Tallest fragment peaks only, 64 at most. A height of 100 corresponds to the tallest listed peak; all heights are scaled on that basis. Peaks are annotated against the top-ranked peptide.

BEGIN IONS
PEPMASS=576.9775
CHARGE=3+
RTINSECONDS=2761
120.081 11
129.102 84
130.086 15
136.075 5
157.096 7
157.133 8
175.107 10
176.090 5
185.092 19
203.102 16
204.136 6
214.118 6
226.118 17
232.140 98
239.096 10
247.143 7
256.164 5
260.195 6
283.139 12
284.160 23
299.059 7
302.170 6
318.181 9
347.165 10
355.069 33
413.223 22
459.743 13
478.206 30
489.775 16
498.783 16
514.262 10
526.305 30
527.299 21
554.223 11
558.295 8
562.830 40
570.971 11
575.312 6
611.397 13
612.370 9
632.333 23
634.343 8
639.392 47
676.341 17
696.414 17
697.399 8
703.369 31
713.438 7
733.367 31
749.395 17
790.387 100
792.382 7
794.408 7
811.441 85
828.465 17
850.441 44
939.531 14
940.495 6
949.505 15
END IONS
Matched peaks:
m/z 232.14: y2
m/z 347.17: y3
m/z 478.21: y4
m/z 676.34: y6
m/z 733.37: y7
m/z 790.39: y8
m/z 459.74: y9^2
m/z 413.22: b3
m/z 526.31: b4
m/z 639.39: b5
m/z 696.41: b6
m/z 811.44: b7
m/z 939.53: b8
m/z 498.78: b9^2
m/z 527.30: b10^2
m/z 749.40: b14^2
m/z 794.41: b7-NH3
m/z 489.78: b9-H2O^2
m/z 611.40: a5
m/z 570.97: parent-H2O^3
m/z 129.10: internal GV-CO
m/z 157.10: internal GV
m/z 214.12: internal GGV
m/z 256.16: internal GVV
Suggested sequence: RQQLLGDKGGVVMDGR [0.99]
Error: +0.3 ppm
Explained intensity: 60%
Backbone bonds with an ion: 11 of 15
Protein: Cytidylate kinase (cmk, A0ABM5LY80)
Neutral mass: 1727.911 Da
Residues the ladder does not order: R1-Q3, G15-R16
Looks chimeric with: TTVFAGQSGVGK (2+, m/z 576.31): b2 203.10, y2 204.14, b3 302.17, y6 575.31, y7 632.33, y8 703.37, b8 792.38, y9 850.44, y10 949.51

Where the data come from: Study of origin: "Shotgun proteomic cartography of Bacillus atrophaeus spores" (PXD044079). Derived from Bacillus atrophaeus ATCC 9372. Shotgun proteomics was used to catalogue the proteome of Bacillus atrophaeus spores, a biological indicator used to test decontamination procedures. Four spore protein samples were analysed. Recorded for this sample: strain: ATCC 9372; material: spores; extract: SDS-PAGE single band, trypsin digest. The digestion used trypsin. Analysis was carried out on Q Exactive HF.